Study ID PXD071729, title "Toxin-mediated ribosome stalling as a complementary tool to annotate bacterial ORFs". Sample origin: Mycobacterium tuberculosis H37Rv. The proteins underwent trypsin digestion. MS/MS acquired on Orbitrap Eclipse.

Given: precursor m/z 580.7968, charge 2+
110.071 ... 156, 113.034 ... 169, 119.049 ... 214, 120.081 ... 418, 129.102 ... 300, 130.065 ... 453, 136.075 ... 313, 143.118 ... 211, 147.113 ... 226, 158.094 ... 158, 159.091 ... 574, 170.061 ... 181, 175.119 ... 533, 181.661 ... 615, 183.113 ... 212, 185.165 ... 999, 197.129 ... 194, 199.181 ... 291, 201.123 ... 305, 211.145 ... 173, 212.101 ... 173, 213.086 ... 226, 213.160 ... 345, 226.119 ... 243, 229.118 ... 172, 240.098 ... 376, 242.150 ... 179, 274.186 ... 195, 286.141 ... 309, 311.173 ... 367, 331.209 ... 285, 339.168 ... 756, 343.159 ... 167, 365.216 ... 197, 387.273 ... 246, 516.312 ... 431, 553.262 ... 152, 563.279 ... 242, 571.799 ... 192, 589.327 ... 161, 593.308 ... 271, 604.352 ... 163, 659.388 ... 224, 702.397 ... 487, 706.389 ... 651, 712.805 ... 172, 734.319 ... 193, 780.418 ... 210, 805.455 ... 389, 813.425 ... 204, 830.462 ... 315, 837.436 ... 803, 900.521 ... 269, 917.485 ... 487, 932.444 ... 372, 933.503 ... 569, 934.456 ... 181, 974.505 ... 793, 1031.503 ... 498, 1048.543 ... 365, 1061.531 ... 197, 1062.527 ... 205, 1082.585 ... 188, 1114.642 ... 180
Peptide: WGSQWELVR, 0.99
Chemical formula: C54H77N15O14 | Mass error: +1.4 ppm | Bonds covered: 8 of 8 | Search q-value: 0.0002 | Neutral mass: 1159.579 Da | Order not fixed by the main ion series: none
Fragment assignments: y1 175.119, y2 274.186, y3 387.273, y4 516.312, y5 702.397, y6 830.462, y7 917.485, y8 974.505, y1-NH3 158.094, y6-NH3 813.425, parent-H2O++ 571.799, imm W 159.091
Probably mixed in: LDGAVIFDGVR (2+, m/z 581.32): b2 229.118, b3 286.141, y3 331.209, y5 593.308, y6 706.389, y7 805.455, y10 1048.543